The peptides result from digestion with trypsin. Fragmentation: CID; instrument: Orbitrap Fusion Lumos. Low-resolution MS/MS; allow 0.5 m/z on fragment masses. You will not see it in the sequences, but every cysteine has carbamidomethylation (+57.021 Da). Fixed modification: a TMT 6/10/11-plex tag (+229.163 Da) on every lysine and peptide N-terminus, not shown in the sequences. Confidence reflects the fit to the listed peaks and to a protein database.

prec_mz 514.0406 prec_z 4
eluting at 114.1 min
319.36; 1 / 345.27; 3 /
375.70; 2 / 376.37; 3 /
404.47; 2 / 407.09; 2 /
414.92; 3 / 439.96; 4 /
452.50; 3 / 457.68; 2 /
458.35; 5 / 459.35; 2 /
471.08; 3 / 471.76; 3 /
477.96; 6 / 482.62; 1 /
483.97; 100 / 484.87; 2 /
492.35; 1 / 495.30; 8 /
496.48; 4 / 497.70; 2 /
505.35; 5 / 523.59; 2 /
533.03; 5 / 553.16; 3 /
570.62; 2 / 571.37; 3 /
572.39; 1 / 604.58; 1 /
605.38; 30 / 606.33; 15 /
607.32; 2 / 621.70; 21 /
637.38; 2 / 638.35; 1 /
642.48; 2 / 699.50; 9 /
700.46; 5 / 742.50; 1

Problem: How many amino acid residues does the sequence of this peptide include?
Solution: It has 16 residues.

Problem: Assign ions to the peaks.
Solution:
y3	345.27
y4	458.35
y5	571.37
y7	699.50
y13+++	483.97
b3	605.38
b6++ or b11+++	495.30
b8++ or b15-NH3+++	621.70
y4 13C	459.35
y5 13C	572.39
b3 13C	606.33

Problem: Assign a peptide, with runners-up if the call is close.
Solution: YPDIRDDHIGALLAVR [99%]

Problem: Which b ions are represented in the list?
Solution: b3.

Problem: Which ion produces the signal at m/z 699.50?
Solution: Assignment for m/z 699.50: y7, i.e. the last 7 residues (GALLAVR), charge 1+.

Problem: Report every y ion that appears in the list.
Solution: y3, y4, y5, y7 and y13.